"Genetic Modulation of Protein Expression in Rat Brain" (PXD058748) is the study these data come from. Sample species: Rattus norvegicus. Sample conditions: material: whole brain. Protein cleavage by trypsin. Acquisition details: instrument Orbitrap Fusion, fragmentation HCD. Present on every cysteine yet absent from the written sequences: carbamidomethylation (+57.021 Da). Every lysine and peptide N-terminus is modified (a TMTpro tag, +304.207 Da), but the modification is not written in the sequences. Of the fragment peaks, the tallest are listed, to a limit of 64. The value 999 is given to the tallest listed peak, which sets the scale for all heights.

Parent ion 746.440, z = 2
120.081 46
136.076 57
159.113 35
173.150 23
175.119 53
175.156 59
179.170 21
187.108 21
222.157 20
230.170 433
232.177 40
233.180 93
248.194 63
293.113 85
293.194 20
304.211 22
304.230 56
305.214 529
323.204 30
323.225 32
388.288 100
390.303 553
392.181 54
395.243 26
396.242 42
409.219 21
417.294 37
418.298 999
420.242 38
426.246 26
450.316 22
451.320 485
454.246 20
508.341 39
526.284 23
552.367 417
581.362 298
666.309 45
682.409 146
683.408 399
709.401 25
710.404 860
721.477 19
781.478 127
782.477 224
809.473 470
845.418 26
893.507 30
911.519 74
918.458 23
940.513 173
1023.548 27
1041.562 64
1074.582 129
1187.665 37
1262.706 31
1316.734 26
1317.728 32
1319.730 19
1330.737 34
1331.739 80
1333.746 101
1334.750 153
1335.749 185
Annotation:
mz,ion
451.320,y1 +K
552.367,y2 +T
683.408,y3 +M
782.477,y4 +V
911.519,y5 +E
1074.582,y6 +Y
418.298,b1 +L
581.362,b2 +Y
710.404,b3 +E
809.473,b4 +V
940.513,b5 +M
1041.562,b6 +T
893.507,y5-H2O
1023.548,b6-H2O
390.303,a1
682.409,a3
781.478,a4
293.113,internal-YE
392.181,internal-YEV
136.076,Y immonium
305.214,whole tag
Putative peptide: LYEVMTK (almost certain, 99%)
Mods: only the fixed ones; Calculated monoisotopic mass: 1490.8664 Da; Bonds covered: 6 of 6; Source protein: Amphiphysin (Amph, O08838); Protein positions: 227-233; Protein's organism: Rattus norvegicus; Neutral mass: 1490.865 Da; Residues whose order the peaks leave open: none